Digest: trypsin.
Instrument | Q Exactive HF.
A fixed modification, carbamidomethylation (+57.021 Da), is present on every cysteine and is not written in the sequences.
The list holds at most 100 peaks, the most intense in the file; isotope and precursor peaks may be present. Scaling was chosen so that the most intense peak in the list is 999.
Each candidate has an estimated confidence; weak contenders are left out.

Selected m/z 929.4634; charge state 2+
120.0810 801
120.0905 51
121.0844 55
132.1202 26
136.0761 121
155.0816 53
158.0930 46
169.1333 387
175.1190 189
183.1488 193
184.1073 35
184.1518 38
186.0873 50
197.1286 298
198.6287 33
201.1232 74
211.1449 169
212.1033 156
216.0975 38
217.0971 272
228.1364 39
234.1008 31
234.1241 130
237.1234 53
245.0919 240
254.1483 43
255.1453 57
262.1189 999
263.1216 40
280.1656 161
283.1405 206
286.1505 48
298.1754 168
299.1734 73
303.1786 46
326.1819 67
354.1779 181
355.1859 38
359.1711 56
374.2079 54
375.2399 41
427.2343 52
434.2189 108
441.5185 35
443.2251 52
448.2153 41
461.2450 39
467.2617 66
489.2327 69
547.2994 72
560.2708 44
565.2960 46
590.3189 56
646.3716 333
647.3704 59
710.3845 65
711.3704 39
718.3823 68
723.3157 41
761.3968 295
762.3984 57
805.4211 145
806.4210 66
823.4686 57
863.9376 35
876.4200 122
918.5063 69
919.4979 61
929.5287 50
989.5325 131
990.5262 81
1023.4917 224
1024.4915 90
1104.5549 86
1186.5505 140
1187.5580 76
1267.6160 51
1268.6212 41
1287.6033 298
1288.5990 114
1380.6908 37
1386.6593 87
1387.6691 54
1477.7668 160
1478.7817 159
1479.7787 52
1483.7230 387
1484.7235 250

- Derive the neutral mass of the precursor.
  (m/z − 1.00728) × 2 = 1856.912 Da.

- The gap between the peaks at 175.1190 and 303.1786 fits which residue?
  The gap is 128.0596, which matches glutamine (Q), residue mass 128.0586.

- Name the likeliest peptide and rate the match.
  1. FNIPVTYFDDVIMQR (0.99)

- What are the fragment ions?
  120.0810 -> Imm-F, 121.0844 -> Imm-F iso1, 136.0761 -> Imm-Y, 158.0930 -> y1-NH3, 169.1333 -> int. PV-CO, 175.1190 -> y1, 183.1488 -> int. IP-CO, 184.1518 -> int. IP-CO iso1, 197.1286 -> int. PV, 201.1232 -> int. VT, 211.1449 -> int. IP, 228.1364 -> int. NI, 234.1241 -> a2, 245.0919 -> b2-NH3, 262.1189 -> b2, 263.1216 -> b2 iso1, 280.1656 -> int. PVT-H2O, 286.1505 -> y2-NH3, 298.1754 -> int. PVT, 303.1786 -> y2, 434.2189 -> y3, 547.2994 -> y4, 646.3716 -> y5, 647.3704 -> y5 iso1, 761.3968 -> y6, 762.3984 -> y6 iso1, 876.4200 -> y7, 1023.4917 -> y8, 1024.4915 -> y8 iso1, 1186.5505 -> y9, 1187.5580 -> y9 iso1, 1287.6033 -> y10, 1288.5990 -> y10 iso1, 1386.6593 -> y11, 1387.6691 -> y11 iso1, 1483.7230 -> y12, 1484.7235 -> y12 iso1
Further peaks fit a co-eluting peptide: QGITTVAGIPGGAALPLYDALSQSQSIR (3+), giving 186.0873 -> b2, 299.1734 -> b3, 718.3823 -> y6, 805.4211 -> y7, 989.5325 -> y9, 1477.7668 -> y13